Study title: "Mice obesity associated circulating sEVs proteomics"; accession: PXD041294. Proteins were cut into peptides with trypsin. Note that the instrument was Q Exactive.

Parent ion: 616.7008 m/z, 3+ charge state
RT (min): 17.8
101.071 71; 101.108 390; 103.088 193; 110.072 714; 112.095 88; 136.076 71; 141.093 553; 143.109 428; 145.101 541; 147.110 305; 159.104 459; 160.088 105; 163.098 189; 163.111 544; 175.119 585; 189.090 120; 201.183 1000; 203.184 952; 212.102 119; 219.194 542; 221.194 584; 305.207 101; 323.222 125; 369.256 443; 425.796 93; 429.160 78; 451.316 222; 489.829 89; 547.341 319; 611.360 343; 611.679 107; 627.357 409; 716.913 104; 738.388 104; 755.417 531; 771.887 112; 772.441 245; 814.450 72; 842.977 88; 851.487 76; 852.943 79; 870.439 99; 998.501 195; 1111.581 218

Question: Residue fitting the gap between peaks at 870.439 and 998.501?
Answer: Subtraction gives 128.062, which matches the residue mass of glutamine (Q) (128.059).

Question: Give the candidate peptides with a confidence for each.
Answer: [iTRAQ8plex]-K[iTRAQ8plex]LQDQPNIQR
Estimated probability: 0.99

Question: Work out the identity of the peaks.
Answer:
175.119 y1
755.417 y6
369.256 b1^2
627.357 y5
547.341 b4^2
1111.581 y9
998.501 y8
716.913 b7^2
738.388 y6-NH3
870.439 y7
425.796 b2^2
489.829 b3^2
101.071 imm. Q

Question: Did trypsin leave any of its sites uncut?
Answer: 1, after K1.

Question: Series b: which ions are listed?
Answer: b1, b2, b3, b4 and b7.